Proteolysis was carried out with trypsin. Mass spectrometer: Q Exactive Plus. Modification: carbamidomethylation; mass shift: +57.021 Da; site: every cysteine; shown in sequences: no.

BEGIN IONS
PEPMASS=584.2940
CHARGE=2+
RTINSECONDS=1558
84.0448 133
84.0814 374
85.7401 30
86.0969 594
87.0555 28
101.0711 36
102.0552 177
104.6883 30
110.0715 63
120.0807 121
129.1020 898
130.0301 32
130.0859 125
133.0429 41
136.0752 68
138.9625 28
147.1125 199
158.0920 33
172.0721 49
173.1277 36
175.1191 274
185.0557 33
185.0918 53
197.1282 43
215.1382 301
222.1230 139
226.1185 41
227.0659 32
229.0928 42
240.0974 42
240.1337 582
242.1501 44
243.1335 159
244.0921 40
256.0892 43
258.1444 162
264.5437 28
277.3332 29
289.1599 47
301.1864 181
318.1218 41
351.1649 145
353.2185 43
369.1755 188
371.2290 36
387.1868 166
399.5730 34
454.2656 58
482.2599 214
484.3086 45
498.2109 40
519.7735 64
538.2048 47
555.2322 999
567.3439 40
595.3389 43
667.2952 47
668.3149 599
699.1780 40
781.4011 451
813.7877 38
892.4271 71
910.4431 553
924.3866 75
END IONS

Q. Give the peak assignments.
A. {"84.0448": "imm E-H2O", "84.0814": "imm K-NH3", "86.0969": "imm L/I", "102.0552": "a1", "133.0429": "imm C(cam)", "136.0752": "imm Y", "158.0920": "y1-NH3", "175.1191": "y1", "215.1382": "internal-EL-CO", "240.1337": "b2-H2O", "243.1335": "internal-EL", "258.1444": "b2", "318.1218": "y2-NH3", "353.2185": "internal-KEL-H2O", "369.1755": "b3-H2O", "371.2290": "internal-KEL", "387.1868": "b3", "482.2599": "b4-H2O", "484.3086": "internal-KELI", "498.2109": "y3", "519.7735": "y8²⁺", "538.2048": "y4-NH3", "555.2322": "y4", "595.3389": "b5-H2O", "668.3149": "y5", "781.4011": "y6", "892.4271": "y7-H2O", "910.4431": "y7"}

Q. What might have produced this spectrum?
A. EKELIGYCR
Confidence in the match: secure